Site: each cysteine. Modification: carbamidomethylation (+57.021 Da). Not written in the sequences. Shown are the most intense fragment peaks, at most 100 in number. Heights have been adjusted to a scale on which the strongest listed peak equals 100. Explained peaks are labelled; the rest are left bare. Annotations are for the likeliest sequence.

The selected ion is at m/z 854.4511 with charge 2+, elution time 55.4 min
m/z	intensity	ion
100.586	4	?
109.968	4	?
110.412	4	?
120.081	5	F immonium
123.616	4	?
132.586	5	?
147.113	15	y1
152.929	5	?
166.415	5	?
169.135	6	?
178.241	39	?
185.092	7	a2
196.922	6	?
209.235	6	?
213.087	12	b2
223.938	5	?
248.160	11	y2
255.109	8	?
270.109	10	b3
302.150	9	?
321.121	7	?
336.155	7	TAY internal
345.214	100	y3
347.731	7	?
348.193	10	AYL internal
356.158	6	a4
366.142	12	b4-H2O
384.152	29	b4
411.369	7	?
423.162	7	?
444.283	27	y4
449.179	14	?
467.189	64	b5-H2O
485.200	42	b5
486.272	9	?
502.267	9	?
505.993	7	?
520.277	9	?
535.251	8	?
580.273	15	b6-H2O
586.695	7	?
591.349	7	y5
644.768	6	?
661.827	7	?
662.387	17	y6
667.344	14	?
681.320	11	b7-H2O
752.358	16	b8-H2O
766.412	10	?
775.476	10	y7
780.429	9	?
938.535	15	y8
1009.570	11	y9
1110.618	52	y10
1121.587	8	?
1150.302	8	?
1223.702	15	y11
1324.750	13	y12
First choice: (+26)-EGGNTLTAYLAFVPTK
Confidence in the match: probable, 90%
Modifications: an acetaldehyde adduct on the N-terminus
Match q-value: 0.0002
Neutral mass: 1706.888 Da
Order taken from the database: E1-G2

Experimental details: The sample derives from Prevotella intermedia ATCC 25611 = DSM 20706. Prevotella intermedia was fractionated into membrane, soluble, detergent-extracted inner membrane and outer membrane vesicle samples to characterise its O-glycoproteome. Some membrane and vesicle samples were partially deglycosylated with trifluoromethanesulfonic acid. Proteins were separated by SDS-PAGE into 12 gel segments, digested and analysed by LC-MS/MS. Recorded for this sample: strain: ATCC 25611. Digestion protease: trypsin. Run on Orbitrap Fusion Lumos, fragmented with HCD.